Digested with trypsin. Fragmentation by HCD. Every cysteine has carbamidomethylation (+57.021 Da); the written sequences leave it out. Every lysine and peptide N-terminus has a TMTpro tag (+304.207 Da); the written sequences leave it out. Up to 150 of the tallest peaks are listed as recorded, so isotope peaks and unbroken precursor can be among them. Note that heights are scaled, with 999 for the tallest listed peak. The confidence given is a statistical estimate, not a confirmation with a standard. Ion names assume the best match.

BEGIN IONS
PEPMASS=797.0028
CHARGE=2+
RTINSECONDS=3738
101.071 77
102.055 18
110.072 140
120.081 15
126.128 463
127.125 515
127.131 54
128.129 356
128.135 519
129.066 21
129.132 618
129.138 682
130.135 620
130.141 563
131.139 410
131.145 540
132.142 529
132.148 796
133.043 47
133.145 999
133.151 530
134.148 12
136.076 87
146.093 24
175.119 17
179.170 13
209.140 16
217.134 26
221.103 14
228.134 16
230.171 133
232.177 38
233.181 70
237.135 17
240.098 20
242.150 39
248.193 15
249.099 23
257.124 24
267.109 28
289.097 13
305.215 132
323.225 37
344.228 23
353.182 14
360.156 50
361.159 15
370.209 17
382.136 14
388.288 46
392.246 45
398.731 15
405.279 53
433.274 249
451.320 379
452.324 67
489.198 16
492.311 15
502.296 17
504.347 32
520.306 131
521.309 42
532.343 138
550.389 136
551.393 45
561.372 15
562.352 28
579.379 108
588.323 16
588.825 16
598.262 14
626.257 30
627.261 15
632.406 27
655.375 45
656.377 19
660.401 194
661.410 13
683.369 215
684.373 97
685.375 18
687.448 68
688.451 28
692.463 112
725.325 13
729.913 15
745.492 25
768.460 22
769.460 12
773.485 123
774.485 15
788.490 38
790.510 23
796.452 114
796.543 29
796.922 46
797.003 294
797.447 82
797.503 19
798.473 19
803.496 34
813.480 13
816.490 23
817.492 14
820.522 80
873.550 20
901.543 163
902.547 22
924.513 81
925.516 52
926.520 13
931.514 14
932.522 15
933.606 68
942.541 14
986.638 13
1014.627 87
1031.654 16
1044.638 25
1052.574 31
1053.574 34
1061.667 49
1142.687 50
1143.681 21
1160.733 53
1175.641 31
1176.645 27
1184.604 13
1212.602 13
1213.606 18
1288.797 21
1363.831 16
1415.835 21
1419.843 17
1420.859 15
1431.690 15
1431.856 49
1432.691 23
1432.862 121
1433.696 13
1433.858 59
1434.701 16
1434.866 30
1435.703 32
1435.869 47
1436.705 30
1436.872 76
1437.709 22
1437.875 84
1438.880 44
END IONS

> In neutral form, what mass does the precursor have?
Result 1591.991 Da; calc: (m/z − 1.00728) × 2.

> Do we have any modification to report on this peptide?
The answer is no.

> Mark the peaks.
451.320: y1 +K, 579.379: y2 +Q, 692.463: y3 +L, 820.522: y4 +Q, 933.606: y5 +L, 1061.667: y6 +Q, 1160.733: y7 +V, 433.274: b1 +Q, 532.343: b2 +V, 660.401: b3 +Q, 773.485: b4 +L, 901.543: b5 +Q, 1014.627: b6 +L, 1142.687: b7 +Q, 561.372: y2-H2O, 562.352: y2-NH3, 803.496: y4-NH3, 1044.638: y6-NH3, 405.279: a1, 504.347: a2, 632.406: a3, 745.492: a4, 873.550: a5, 986.638: a6, 788.490: precursor-NH3++, 797.003: precursor++, 228.134: VQ internal, 242.150: QL internal, 370.209: QLQ internal, 101.071: imm. Q, 305.215: intact tag, 126.128: reporter, 127.125: reporter, 127.131: reporter, 128.129: reporter, 128.135: reporter, 129.132: reporter, 129.138: reporter, 130.135: reporter, 130.141: reporter, 131.139: reporter, 131.145: reporter, 132.142: reporter, 132.148: reporter, 133.145: reporter, 133.151: reporter, 134.148: reporter, 452.324: y1 isotope, 661.410: b3 isotope, 774.485: b4 isotope, 797.503: precursor++ isotope, 902.547: b5 isotope, 1143.681: b7 isotope

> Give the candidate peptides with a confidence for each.
QVQLQLQK
Reliability: secure

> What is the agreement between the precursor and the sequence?
m/z (calc) = 797.0026; error = +0.2 ppm.